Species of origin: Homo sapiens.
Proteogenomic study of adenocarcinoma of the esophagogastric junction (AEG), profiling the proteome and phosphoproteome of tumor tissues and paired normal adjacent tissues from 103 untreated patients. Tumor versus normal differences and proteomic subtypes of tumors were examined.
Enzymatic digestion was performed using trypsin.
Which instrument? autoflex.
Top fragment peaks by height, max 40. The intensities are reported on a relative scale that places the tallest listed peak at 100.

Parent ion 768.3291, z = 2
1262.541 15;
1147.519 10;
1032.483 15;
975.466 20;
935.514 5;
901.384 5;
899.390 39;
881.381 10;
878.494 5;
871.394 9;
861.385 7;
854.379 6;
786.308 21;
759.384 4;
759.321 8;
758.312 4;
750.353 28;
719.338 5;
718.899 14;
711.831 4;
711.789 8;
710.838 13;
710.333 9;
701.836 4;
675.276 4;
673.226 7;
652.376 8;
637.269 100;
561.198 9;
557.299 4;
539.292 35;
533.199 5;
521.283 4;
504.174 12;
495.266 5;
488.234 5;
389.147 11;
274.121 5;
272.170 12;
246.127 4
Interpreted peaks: y2 = 272.17 | y5 = 637.27 | y6 = 750.35 | y8 = 975.47 | y8++ = 488.23 | y9 = 1032.48 | y10 = 1147.52 | y11 = 1262.54 | y12++ = 711.79 | b2 = 274.12 | b3 = 389.15 | b4 = 504.17 | b5 = 561.20 | b7 = 786.31 | b8 = 899.39 | y5-H3PO4 = 539.29 | y6-H3PO4 = 652.38 | y7-NH3 = 861.39 | b8-H2O = 881.38 | a2 = 246.13 | a5 = 533.20 | a7 = 758.31 | a8 = 871.39 | prec-H3PO4++ = 719.34 | prec-H2O++ = 759.32
Hits:
1) LC[+57.0215]DDGPQLPTS[+79.9663]PR 90%
2) LC[+57.0215]DDGPQLPT[+79.9663]SPR 10%
These differ only in where the modification sits.
Modifications: carbamidomethylation on C2 and phosphorylation on S11
Chemical formula: C60H99N18O25PS
Theoretical neutral mass: 1534.6487 Da
Explained intensity: 81%
Cleavages seen: 8 of 12
Precursor neutral mass: 1534.644 Da